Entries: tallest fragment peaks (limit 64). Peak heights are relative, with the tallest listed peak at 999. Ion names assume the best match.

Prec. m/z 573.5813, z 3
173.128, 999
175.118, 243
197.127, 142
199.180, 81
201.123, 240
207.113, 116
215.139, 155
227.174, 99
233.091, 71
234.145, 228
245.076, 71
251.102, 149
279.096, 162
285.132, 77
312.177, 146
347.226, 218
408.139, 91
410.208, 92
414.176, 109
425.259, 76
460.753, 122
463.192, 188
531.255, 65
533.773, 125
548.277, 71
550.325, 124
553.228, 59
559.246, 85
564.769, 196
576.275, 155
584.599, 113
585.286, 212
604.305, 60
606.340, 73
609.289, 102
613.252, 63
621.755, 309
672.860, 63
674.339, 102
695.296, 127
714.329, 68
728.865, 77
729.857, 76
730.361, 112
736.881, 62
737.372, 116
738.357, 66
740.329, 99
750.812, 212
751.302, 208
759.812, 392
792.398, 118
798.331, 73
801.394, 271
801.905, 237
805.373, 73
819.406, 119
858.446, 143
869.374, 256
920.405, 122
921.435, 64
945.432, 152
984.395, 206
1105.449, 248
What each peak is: 175.12 is y1, 312.18 is y2, 425.26 is y3, 585.29 is y4, 714.33 is y5, 1105.45 is y9, 553.23 is y9++, 621.76 is y10++, 695.30 is y11++, 759.81 is y12++, 201.12 is b2, 613.25 is y10-NH3++, 750.81 is y12-H2O++, 751.30 is y12-NH3++, 173.13 is a2, 414.18 is int(EFH)
Best match: SLEFHC(cam)GSSEC(cam)IHR, almost certain, 99%
Formula: C70H107N23O24S2 | Calculated monoisotopic mass: 1717.7301 Da | Error: -4.7 ppm | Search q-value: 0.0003 | Observed mass: 1717.722 Da | Residues the ladder does not order: S1-L2, C6-S9

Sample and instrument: In terms of species, the sample is from Cricetulus griseus. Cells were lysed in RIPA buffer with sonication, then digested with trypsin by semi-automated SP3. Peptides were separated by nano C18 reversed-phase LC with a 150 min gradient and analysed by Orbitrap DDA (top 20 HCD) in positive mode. Conditions of this sample: strain: CHO-K1 (monoclonal antibody producing); material: cells; medium: SFM-II; treatment: temperature shift to 31 °C. Proteolysis: trypsin. Fragmentation was carried out by HCD, with Orbitrap Eclipse as the instrument.